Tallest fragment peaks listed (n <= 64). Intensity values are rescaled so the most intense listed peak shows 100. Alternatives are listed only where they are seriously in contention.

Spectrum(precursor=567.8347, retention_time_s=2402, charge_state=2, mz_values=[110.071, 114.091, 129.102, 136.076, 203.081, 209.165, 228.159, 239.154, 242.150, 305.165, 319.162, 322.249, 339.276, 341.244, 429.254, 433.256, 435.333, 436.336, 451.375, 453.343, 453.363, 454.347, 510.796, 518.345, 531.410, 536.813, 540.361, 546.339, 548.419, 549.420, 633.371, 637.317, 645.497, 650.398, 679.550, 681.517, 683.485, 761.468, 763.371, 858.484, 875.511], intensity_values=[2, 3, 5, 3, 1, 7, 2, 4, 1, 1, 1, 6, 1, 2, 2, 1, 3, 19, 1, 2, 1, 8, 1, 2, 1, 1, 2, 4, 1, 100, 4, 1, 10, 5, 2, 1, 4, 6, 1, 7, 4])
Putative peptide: RLYLSKNQL, 90%
Modifications: none
Monoisotopic mass: 1133.6557 Da
Precursor error: -0.7 ppm
Share of listed intensity explained: 16%
Precursor neutral mass: 1133.655 Da
Peak annotations: y1-H2O (114.091); Imm-Y (136.076); y2-H2O (242.150); b7-H2O^2 (429.254); b3 (433.256); a4 (518.345); b4 (546.339); b5 (633.371); b6 (761.468); b7-NH3 (858.484); b7 (875.511)

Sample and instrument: Origin (species): Homo sapiens. Experimental condition: material: lung tumor tissue; clinical group: non-small cell lung carcinoma; extract: MHC class I immunoprecipitation (W6/32), eluted peptides. Enzyme field: none; sample not digested. Mass spectrometer used: orbitrap.